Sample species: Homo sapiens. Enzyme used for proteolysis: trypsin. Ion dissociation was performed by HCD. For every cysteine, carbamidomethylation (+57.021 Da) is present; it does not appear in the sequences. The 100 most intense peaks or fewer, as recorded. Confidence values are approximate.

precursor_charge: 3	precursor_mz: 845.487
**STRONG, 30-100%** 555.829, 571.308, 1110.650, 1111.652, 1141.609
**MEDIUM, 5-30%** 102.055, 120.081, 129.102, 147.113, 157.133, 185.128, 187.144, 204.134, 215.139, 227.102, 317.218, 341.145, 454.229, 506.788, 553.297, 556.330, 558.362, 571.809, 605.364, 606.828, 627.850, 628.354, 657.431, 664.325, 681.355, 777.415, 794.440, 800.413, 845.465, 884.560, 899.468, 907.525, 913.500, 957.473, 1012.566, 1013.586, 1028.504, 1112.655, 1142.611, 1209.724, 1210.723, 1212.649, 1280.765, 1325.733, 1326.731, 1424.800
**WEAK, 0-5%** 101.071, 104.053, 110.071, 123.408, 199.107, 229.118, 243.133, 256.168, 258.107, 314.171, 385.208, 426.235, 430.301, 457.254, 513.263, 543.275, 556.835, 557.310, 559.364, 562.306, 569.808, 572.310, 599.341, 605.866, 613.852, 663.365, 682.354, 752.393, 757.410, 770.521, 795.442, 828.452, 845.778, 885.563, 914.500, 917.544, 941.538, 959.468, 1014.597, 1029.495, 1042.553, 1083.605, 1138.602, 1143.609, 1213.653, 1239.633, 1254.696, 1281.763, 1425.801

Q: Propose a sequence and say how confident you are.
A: LAAESAKELVEIAVPENLVGAILGK
Certainty: 99%

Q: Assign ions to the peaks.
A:
1110.650 y11
1111.652 y11 isotope
1141.609 b11
555.829 y11++
571.308 b11++
1142.611 b11 isotope
571.809 b11++ isotope
556.330 y11++ isotope
558.362 y6
185.128 b2
1012.566 b10
454.229 b5-H2O
129.102 y1-H2O
913.500 b9
1112.655 y11 2nd isotope
657.431 y7
341.145 internal PEN
627.850 b12++
1209.724 y12
1325.733 b13
204.134 y2
884.560 y9
553.297 internal PENLV
506.788 b10++
227.102 internal PE
317.218 y3
628.354 b12++ isotope
1326.731 b13 isotope
1424.800 b14
800.413 b8
157.133 a2
147.113 y1
1280.765 y13
1210.723 y12 isotope
605.364 y12++
102.055 immonium E
215.139 internal EL-CO
430.301 y4
1143.609 b11 2nd isotope
543.275 b6
559.364 y6 isotope
885.563 y9 isotope
243.133 internal EL
572.310 b11++ 2nd isotope
663.365 b13++
385.208 b4
1425.801 b14 isotope
1254.696 b12
199.107 internal PE-CO
256.168 b3
314.171 internal EIA
229.118 internal VE
457.254 b9++
605.866 y12++ isotope
914.500 b9 isotope
556.835 y11++ 2nd isotope
770.521 y8
1281.763 y13 isotope
562.306 b11-H2O++

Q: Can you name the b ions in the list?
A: b2, b3, b4, b6, b8, b9, b10, b11, b12, b13 and b14.

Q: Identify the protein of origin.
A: RNA-binding protein Nova-2 (NOVA2, Q9UNW9), residues 400 to 424.

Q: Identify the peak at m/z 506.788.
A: At m/z 506.788 the ion is b10++, which denotes the first 10 residues (LAAESAKELV), charge 2+.